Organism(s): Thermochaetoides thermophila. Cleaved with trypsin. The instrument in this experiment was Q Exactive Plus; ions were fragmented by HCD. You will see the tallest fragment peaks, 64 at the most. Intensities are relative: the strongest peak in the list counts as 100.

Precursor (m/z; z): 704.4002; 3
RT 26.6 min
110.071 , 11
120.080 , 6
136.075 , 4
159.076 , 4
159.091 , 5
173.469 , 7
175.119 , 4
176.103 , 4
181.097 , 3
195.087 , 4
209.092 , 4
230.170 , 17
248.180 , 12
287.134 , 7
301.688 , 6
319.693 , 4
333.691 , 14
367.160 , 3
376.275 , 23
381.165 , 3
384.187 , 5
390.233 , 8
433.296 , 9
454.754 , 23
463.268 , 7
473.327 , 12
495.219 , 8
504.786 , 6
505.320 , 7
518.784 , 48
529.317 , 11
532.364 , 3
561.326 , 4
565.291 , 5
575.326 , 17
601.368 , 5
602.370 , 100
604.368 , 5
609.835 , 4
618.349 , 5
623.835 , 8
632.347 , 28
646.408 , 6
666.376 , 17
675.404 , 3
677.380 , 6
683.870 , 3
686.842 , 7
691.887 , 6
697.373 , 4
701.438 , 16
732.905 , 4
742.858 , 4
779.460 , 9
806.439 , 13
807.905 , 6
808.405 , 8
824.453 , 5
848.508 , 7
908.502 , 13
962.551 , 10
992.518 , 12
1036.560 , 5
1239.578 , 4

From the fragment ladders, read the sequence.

Precursor (3+) at m/z 704.4002: neutral mass 2110.179 Da.

Here is the y series, read from the C-terminus and starting from water plus a proton (19.018):
y1 376.275: +357.257 = K(+229.16)
y2 505.320: +129.045 = E
y3 602.370: +97.050 = P
y4 701.438: +99.068 = V
y5 848.508: +147.070 = F
y6 962.551: +114.043 = N
MH+ - last y ion: 1148.64 = an open gap

b fragments, read from the N-terminus, starting with one proton (1.007):
b 529.317: +528.310 = maybe L/I + W, after taking off the terminal +229.16; order not shown
b 666.376: +137.059 = H
b 779.460: +113.084 = L/I
b 908.502: +129.042 = E
b 1036.560: +128.058 = Q

Joining the ladders at b 1036.560 and y 962.551: 113.08 = L/I

Combined: <528.310>HLEQLNFVPEK(+229.16). These steps give only the mass of each gap. Any L could be I.

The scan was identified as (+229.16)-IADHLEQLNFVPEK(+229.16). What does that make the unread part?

The gap of 528.310 is (+229.16)-IAD, calculated 528.311.
Calculated mass 2110.183 Da; observed 2110.179 Da.

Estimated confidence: 0.99
Fragment ions: 110.07 is imm H; 120.08 is imm F; 230.17 is tag ion; 301.69 is y3++; 333.69 is b4++; 376.28 is y1; 390.23 is b5++; 454.75 is b6++; 495.22 is internal-DHLE; 505.32 is y2; 518.78 is b7++; 529.32 is b3; 575.33 is b8++; 602.37 is y3; 623.84 is b9-NH3++; 632.35 is b9++; 666.38 is b4; 697.37 is b10-NH3++; 701.44 is y4; 779.46 is b5; 848.51 is y5; 908.50 is b6; 962.55 is y6; 1036.56 is b7